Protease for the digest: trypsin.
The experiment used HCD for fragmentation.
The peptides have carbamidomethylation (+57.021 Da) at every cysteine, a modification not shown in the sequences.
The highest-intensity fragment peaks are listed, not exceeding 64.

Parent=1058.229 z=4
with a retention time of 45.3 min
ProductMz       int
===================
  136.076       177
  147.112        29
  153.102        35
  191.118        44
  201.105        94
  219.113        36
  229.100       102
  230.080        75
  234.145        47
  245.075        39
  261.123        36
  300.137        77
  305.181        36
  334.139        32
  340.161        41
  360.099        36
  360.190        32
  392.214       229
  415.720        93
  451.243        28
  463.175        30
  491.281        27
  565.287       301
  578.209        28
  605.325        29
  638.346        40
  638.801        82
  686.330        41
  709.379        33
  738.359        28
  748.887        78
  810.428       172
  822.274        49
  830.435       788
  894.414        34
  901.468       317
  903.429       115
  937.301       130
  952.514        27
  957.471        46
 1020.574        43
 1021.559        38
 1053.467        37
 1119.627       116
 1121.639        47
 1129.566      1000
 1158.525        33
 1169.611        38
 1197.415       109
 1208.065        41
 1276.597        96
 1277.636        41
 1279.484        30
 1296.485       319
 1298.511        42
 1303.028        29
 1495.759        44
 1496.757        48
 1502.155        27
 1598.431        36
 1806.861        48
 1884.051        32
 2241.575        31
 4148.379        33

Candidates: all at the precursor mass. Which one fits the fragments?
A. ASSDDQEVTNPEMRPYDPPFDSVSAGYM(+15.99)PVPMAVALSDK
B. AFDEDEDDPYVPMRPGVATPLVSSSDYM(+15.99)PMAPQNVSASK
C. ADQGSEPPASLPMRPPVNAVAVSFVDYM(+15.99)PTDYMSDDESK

AFDEDEDDPYVPMRPGVATPLVSSSDYM(+15.99)PMAPQNVSASK (B). Matched b and y ions stand at 1 for A, 25 for B and 3 for C.

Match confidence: secure
Assigned peaks:
147.112,y1+ +K
234.145,y2+ +S
305.181,y3+ +A
392.214,y4+ +S
491.281,y5+ +V
605.325,y6+ +N
830.435,y8+ +PQ
415.720,y8++
901.468,y9+ +A
451.243,y9++
1129.566,y11+ +PM
565.287,y11++
1276.597,y12+ +M(+15.99)
638.801,y12++
219.113,b2+ +AF
334.139,b3+ +D
463.175,b4+ +E
578.209,b5+ +D
822.274,b7+ +ED
937.301,b8+ +D
1197.415,b10+ +PY
1296.485,b11+ +V
1053.467,b19++
1158.525,b21++ +PL
1208.065,b22++ +V
201.105,b2-H2O+
191.118,a2+
229.100,internal PM
245.075,internal DE
261.123,internal PY
300.137,internal PMA
340.161,internal PQN
360.190,internal PYV
638.346,internal PMRPGV
136.076,immonium Y